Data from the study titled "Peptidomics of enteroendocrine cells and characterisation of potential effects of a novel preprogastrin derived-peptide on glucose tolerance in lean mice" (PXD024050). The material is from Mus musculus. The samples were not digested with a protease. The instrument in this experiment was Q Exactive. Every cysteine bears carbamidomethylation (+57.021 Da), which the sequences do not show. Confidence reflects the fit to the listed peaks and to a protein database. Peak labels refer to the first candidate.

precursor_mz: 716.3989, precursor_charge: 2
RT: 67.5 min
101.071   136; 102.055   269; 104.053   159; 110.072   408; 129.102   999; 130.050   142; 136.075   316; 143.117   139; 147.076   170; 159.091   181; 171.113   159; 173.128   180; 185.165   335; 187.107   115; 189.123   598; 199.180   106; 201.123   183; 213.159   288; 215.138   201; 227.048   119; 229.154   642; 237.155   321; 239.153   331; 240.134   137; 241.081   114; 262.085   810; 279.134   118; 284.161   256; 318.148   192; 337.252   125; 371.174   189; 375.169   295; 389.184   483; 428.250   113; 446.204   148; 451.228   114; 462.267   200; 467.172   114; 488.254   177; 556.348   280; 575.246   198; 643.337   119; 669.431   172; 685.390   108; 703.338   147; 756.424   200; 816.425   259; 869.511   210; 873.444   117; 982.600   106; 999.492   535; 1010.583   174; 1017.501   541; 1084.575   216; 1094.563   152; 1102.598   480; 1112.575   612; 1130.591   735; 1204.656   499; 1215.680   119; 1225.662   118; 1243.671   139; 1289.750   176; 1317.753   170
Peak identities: imm. E = 102.055, y2-H2O = 171.113, y2 = 189.123, b2 = 262.085, b3 = 375.169, int. EKLG = 428.250, b4 = 446.204, b5 = 575.246, b6 = 703.338, b7 = 816.425, b8 = 873.444, b10-H2O = 999.492, b10 = 1017.501, b11-H2O = 1112.575, b11 = 1130.591, a12 = 1215.680, b12-H2O = 1225.662, b12 = 1243.671
Interpretation: TCIAEKLGGSLIVA - 99%
Modifications: only the fixed ones
Share of listed intensity explained: 35%
Cleavages seen: 10 of 13
Observed mass: 1430.783 Da
Order not fixed by the main ion series: T1-C2, G9-S10, V13-A14